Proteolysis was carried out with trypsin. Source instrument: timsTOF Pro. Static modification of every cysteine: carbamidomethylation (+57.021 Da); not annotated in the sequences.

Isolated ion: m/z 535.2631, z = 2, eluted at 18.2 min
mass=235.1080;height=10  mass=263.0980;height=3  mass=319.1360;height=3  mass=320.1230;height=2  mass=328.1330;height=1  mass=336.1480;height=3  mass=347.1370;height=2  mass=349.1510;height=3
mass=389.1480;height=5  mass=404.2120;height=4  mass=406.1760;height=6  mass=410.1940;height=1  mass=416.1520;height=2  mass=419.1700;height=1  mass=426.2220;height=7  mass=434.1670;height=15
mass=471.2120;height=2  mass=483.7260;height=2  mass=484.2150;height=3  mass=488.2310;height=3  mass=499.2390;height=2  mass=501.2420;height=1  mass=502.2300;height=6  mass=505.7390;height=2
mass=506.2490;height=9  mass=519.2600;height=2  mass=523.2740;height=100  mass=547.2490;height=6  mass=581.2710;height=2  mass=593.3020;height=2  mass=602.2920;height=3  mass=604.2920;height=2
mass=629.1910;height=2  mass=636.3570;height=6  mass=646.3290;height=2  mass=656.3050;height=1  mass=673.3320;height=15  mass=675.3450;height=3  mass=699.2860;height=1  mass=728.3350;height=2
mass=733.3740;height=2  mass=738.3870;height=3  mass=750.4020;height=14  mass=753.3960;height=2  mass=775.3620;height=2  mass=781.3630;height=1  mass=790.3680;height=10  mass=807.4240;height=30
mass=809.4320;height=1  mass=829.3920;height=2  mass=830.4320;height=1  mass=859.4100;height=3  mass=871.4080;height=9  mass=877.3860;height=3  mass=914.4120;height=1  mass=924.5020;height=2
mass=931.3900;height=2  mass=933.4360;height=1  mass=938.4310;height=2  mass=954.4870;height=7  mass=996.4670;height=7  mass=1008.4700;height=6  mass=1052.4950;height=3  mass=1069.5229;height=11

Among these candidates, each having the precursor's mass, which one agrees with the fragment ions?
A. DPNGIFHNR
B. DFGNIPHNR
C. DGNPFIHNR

Choice B (DFGNIPHNR). Matched b and y ions: 3 for A, 12 for B and 3 for C.

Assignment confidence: high, 99%
Ions assigned:
ion	m/z
a2+	235.1080
b2+	263.0980
b3+	320.1230
y7++	404.2120
b4-H2O+	416.1520
y3+	426.2220
b4+	434.1670
y4-NH3+	506.2490
a5+	519.2600
y4+	523.2740
b5+	547.2490
y5+	636.3570
y6-NH3+	733.3740
y6+	750.4020
b7+	781.3630
y7+	807.4240
b8-H2O+	877.3860
y8+	954.4870
precursor+	1069.5229